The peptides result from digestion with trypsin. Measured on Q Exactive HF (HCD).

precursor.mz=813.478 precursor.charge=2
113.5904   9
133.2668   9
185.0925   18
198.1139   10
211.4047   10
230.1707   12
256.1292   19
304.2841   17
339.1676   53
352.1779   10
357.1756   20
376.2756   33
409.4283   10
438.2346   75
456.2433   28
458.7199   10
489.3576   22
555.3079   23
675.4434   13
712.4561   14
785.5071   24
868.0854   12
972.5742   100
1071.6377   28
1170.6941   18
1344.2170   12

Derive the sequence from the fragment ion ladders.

The precursor ion at m/z 813.478 carries charge 2+, so its neutral mass is 1624.941 Da.

Reading the y ions from the C-terminus, with water plus a proton (19.018) as the start:
y1 376.2756: +357.2578 = K(+229.16)
y2 489.3576: +113.0820 = L/I
y3 675.4434: +186.0858 = W
y ion 972.5742: +297.1308 = an unread stretch
y ion 1071.6377: +99.0635 = V
y ion 1170.6941: +99.0564 = V
Mass difference, last y ion to MH+: 455.25 = an unread stretch

Series: b; read from: N-terminus; start: a proton (1.007):
b2 185.0925: +184.0852 = perhaps P + S (order unknown)
b3 256.1292: +71.0367 = A
b4 357.1756: +101.0464 = T
b5 456.2433: +99.0677 = V
b6 555.3079: +99.0646 = V

So far the sequence reads (184.0852 Da)ATVVV(297.1308 Da)WLK[TMT6plex], with masses in place of the unread parts. Read L as L or I.

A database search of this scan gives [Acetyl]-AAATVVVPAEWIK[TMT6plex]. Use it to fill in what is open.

184.0852 Da is [Acetyl]-AA, whose residues add up to 184.085.
297.1308 Da is PAE, whose residues add up to 297.132.
Its calculated mass is 1624.939 Da, and the precursor gives 1624.941.

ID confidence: confident, 99%
Annotation: b2 185.0925, intact tag 230.1707, b3 256.1292, b4-H2O 339.1676, b4 357.1756, y1 376.2756, b5-H2O 438.2346, b5 456.2433, y2 489.3576, b6 555.3079, y3 675.4434, y6 972.5742, y7 1071.6377, y8 1170.6941